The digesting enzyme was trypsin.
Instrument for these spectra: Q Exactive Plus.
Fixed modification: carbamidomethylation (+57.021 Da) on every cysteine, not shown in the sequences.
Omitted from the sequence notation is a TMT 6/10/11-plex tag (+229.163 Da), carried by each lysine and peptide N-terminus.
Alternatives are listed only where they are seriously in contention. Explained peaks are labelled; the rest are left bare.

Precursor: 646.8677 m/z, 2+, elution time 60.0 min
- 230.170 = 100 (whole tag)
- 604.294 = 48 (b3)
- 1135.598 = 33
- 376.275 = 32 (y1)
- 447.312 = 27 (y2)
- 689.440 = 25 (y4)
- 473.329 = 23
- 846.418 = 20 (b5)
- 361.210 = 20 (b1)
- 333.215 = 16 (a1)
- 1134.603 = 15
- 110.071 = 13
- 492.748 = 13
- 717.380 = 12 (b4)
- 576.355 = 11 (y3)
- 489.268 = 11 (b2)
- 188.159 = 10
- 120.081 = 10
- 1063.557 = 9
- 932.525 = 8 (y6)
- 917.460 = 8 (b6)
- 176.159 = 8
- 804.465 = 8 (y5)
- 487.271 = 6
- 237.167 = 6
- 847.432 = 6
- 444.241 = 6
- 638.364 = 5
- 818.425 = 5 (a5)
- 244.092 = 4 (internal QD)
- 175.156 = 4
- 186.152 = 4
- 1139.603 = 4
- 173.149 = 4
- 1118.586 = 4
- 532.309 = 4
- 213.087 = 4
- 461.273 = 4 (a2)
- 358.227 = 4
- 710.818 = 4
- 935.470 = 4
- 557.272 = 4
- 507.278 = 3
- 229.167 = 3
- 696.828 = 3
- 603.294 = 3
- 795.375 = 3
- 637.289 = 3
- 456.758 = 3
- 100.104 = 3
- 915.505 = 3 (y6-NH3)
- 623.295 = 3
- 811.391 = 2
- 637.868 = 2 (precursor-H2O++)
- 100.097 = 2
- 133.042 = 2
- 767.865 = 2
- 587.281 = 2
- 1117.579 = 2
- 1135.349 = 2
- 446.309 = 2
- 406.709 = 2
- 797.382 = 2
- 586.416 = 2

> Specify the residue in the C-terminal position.
Lysine (K)

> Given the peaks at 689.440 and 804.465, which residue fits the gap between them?
The match is aspartate (D): gap 115.025, residue mass 115.027.

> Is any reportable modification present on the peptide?
None.

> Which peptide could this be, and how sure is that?
- MQDLEAK | 99%

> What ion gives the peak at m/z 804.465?
The m/z 804.465 peak is y5, meaning the last 5 residues (DLEAK), charge 1+.

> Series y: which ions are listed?
y1, y2, y3, y4, y5 and y6.